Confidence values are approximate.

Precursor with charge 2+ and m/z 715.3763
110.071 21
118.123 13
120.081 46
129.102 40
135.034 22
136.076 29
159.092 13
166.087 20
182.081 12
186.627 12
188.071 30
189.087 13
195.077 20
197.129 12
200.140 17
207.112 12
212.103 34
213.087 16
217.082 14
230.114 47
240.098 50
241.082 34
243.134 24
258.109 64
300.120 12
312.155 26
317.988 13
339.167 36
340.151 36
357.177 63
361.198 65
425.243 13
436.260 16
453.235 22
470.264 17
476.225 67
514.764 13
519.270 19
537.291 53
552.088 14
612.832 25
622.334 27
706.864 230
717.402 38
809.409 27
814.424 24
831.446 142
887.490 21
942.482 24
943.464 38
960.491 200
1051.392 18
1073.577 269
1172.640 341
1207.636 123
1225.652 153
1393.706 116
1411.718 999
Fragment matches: 159.09 = W immonium | 230.11 = a2 | 240.10 = b2-H2O | 241.08 = b2-NH3 | 243.13 = int. LE | 258.11 = b2 | 339.17 = b3-H2O | 340.15 = b3-NH3 | 357.18 = b3 | 361.20 = y2 | 453.24 = b4-NH3 | 470.26 = b4 | 476.23 = y3 | 537.29 = y8(2+) | 706.86 = precursor-NH3(2+) | 717.40 = y5 | 809.41 = b7-NH3 | 814.42 = y6-NH3 | 831.45 = y6 | 942.48 = y7-H2O | 943.46 = y7-NH3 | 960.49 = y7 | 1073.58 = y8 | 1172.64 = y9 | 1207.64 = b10-H2O | 1225.65 = b10
Top hit: QEVLENLKDRW
Posterior probability: 99%
Other possibilities: nothing close
Share of listed intensity explained: 56%
Backbone bonds with an ion: 8 of 10
Neutral mass: 1428.738 Da

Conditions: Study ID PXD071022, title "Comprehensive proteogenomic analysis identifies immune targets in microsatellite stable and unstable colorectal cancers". Organism(s): Homo sapiens. Conditions of this sample: material: primary tumor tissue (sigmoid colon); clinical group: colon adenocarcinoma; extract: HLA class I peptides (W6/32 immunoprecipitation). Sample preparation did not include digestion with a protease. MS used: Orbitrap Ascend.